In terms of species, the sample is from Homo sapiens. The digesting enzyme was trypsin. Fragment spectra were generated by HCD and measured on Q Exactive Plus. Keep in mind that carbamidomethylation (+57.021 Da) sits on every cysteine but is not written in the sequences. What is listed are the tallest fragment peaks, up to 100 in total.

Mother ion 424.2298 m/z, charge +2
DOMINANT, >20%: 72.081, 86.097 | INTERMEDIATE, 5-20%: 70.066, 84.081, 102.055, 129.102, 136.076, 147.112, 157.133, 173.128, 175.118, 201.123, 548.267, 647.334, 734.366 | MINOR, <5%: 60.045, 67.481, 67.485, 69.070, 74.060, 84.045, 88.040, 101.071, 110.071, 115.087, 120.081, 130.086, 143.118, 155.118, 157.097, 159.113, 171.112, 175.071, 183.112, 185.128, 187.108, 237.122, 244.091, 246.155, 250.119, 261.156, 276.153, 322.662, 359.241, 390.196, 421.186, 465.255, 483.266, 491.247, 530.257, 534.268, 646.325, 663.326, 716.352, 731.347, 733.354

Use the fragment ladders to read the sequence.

Precursor m/z 424.2298 at 2+ works out to 846.445 Da neutral mass.

y series (read from the C-terminus; start 19.018, water plus a proton):
y1 147.112: +128.094 = K
y2 276.153: +129.041 = E
y3 390.196: +114.043 = N
y4 491.247: +101.051 = T
y5 548.267: +57.020 = G
y6 647.334: +99.067 = V
y7 734.366: +87.032 = S
Between the last y ion and the whole peptide (MH+): 113.09 = L/I

Peptide: LSVGTNEK | calculated mass: 846.445 Da. Telling L from I takes more than these masses.

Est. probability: 0.99
Matched peaks: imm(S) at 60.05; imm(V) at 72.08; imm(T) at 74.06; imm(E-H2O) at 84.05; imm(K-NH3) at 84.08; imm(L/I) at 86.10; imm(E) at 102.06; y1-H2O at 129.10; y1-NH3 at 130.09; y1 at 147.11; internal VG at 157.10; internal SV-CO at 159.11; a2 at 173.13; b2-H2O at 183.11; internal SV at 187.11; b2 at 201.12; y4-H2O^2+ at 237.12; internal NE at 244.09; y2 at 276.15; y3 at 390.20; y4 at 491.25; y5-H2O at 530.26; y5 at 548.27; y6 at 647.33; y7-H2O at 716.35; y7 at 734.37